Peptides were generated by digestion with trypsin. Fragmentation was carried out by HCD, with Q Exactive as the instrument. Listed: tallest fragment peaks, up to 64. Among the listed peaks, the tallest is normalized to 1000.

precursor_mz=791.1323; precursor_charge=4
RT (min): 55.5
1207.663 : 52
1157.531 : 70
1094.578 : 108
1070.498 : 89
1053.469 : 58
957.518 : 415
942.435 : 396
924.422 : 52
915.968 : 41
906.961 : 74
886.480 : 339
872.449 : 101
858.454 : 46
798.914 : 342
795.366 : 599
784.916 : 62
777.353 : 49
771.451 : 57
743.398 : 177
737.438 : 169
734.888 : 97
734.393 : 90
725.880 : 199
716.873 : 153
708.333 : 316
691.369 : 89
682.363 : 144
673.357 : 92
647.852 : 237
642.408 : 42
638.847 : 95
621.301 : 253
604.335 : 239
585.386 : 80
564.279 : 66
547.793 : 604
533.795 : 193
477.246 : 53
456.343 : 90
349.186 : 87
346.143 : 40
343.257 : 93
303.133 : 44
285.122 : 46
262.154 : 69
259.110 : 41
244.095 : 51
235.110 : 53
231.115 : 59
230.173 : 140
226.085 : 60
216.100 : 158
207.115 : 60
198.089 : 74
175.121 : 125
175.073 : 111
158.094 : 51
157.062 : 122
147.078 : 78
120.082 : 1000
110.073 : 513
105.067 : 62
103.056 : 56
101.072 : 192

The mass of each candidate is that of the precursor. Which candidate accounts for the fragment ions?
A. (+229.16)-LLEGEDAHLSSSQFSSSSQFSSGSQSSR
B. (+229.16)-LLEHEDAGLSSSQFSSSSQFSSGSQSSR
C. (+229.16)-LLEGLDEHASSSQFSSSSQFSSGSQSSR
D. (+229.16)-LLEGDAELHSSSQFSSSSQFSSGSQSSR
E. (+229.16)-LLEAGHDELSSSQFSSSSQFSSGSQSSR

Choose A, (+229.16)-LLEGEDAHLSSSQFSSSSQFSSGSQSSR.

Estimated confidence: near certain
Interpreted peaks: 101.072: Imm-Q; 110.073: Imm-H; 120.082: Imm-F; 147.078: int(SS-CO); 157.062: int(SS-H2O); 158.094: y1-NH3; 175.073: int(SS); 175.121: y1; 198.089: int(SQ-H2O); 207.115: int(FS-CO); 216.100: int(SQ); 230.173: cleaved tag; 235.110: int(FS); 262.154: y2; 285.122: int(SSQ-H2O); 303.133: int(SSQ); 343.257: b1; 349.186: y3; 456.343: b2; 477.246: y4; 547.793: b8²⁺; 564.279: y5; 585.386: b3; 604.335: b9²⁺; 621.301: y6; 638.847: b10-H2O²⁺; 642.408: b4; 647.852: b10²⁺; 682.363: b11-H2O²⁺; 691.369: b11²⁺; 708.333: y7; 725.880: b12-H2O²⁺; 734.888: b12²⁺; 771.451: b5; 777.353: y8-H2O; 795.366: y8; 798.914: b13²⁺; 872.449: b14²⁺; 886.480: b6; 906.961: b15-H2O²⁺; 915.968: b15²⁺; 924.422: y9-H2O; 942.435: y9; 957.518: b7; 1053.469: y10-NH3; 1070.498: y10; 1094.578: b8; 1157.531: y11; 1207.663: b9